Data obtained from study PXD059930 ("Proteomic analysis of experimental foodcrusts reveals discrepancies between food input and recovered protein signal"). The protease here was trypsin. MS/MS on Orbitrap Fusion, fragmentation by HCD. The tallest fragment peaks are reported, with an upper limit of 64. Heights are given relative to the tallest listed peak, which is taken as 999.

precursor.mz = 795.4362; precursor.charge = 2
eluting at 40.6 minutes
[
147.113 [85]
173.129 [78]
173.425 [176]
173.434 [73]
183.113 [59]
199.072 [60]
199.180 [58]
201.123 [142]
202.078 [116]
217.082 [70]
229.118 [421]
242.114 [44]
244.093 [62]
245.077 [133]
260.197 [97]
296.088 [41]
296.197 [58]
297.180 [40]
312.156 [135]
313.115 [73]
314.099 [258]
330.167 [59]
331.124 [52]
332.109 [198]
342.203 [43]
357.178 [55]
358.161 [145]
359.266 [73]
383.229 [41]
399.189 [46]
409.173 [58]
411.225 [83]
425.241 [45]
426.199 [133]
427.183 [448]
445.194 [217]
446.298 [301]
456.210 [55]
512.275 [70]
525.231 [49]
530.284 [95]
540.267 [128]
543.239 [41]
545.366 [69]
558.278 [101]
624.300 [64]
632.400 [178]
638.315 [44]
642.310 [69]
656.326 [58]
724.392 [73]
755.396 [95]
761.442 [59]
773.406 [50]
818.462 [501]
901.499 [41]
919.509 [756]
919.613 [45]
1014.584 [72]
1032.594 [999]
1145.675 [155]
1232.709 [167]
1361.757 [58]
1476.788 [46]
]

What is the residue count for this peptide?
15 residues in total.

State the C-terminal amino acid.
Lysine, i.e. K.

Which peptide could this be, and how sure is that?
IDQ(deam)SILTGESVSVIK [0.99]

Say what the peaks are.
147.113	y1
260.197	y2
359.266	y3
446.298	y4
545.366	y5
632.400	y6
761.442	y7
818.462	y8
919.509	y9
1032.594	y10
1145.675	y11
1232.709	y12
1361.757	y13
1476.788	y14
229.118	b2
358.161	b3
445.194	b4
558.278	b5
901.499	y9-18
1014.584	y10-18
427.183	b4-18
540.267	b5-18
201.123	a2
330.167	a3
530.284	a5
199.072	Q(deam)S-18 internal
217.082	Q(deam)S internal
245.077	DQ(deam) internal
314.099	DQ(deam)S-18 internal
332.109	DQ(deam)S internal

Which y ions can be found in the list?
y1, y2, y3, y4, y5, y6, y7, y8, y9, y10, y11, y12, y13 and y14.

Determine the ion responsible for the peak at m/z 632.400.
m/z 632.400 corresponds to y6, i.e. the last 6 residues (SVSVIK), charge 1+.